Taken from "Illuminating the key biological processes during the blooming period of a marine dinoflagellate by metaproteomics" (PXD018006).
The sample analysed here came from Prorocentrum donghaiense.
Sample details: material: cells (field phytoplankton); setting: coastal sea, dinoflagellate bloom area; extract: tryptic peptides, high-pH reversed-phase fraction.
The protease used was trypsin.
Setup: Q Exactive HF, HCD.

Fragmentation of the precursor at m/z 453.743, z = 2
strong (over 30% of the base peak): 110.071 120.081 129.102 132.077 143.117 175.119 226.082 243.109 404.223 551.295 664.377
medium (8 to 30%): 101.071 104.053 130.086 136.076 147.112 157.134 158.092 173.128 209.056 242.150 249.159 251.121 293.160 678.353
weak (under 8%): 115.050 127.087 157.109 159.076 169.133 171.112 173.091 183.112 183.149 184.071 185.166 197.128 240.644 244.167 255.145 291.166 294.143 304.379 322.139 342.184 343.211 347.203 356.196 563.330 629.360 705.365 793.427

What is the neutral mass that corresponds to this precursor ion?
A neutral mass of 905.471 Da follows from (m/z − 1.00728) × 2.

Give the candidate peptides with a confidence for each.
NQIFGTAR
Assignment confidence: high

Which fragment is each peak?
y1 at 175.119, y3 at 347.203, y4 at 404.223, y5 at 551.295, y6 at 664.377, b2 at 243.109, b3 at 356.196, y1-H2O at 157.109, y1-NH3 at 158.092, b2-NH3 at 226.082, internal GT at 159.076, internal TA at 173.091, internal QI at 242.150, imm. Q at 101.071, imm. F at 120.081

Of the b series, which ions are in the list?
b2 and b3.